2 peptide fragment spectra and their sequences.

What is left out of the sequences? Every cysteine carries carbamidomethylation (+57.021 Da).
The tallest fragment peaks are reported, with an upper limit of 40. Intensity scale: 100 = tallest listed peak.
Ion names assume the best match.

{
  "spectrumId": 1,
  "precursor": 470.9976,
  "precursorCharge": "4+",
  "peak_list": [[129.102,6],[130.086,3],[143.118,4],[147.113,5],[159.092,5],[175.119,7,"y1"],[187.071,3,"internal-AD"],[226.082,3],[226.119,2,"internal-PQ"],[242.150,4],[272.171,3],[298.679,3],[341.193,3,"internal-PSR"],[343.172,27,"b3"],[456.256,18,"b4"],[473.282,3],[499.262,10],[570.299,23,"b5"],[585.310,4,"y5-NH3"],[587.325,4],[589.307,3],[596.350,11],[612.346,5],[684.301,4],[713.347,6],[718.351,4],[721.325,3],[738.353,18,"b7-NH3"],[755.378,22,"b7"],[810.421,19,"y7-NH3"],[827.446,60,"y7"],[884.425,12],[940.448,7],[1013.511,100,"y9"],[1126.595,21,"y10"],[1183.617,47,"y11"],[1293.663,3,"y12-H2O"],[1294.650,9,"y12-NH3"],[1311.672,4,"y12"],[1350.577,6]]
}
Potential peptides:
  RADLNQGIGEPQSPSRR, confident, 99%
Cleavages seen: 8 of 16
Observed mass: 1879.961 Da

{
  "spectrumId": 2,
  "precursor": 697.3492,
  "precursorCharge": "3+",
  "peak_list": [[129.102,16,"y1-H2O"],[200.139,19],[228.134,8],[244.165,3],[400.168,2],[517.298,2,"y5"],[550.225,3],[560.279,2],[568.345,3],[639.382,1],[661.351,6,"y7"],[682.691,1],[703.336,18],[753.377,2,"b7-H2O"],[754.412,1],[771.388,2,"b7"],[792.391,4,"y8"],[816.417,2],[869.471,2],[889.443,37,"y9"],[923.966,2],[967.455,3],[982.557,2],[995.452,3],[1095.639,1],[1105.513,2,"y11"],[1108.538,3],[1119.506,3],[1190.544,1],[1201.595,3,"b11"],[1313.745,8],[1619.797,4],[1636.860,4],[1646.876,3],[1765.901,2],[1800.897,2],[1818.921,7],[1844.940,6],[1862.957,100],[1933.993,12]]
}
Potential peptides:
  EKEVDGLLTSEPMGSPVSSK, fairly confident, 90%
Cleavages seen: 6 of 19
Observed mass: 2089.026 Da

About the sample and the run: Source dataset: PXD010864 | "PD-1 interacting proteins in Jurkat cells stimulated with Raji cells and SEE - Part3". The biological material was derived from Homo sapiens. Affinity purification-mass spectrometry of Twin-Strep-tagged PD-1 expressed in Jurkat T cells to define the PD-1 interactome after contact with Raji B cells, with or without PD-L1 and the superantigen SEE. Cells were lysed before or 2 and 5 min after contact, with untagged PD-1 Jurkat cells as specificity controls, in three biological replicates. The runs here are peak lists from data-dependent runs used for spectral library building. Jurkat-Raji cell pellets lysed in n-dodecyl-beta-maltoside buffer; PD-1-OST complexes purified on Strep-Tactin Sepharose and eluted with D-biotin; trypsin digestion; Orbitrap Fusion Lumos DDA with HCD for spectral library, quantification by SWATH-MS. The protein sample was treated with trypsin for digestion. Source instrument: Orbitrap Fusion Lumos. Note that fragments of known charge are reported as if singly charged.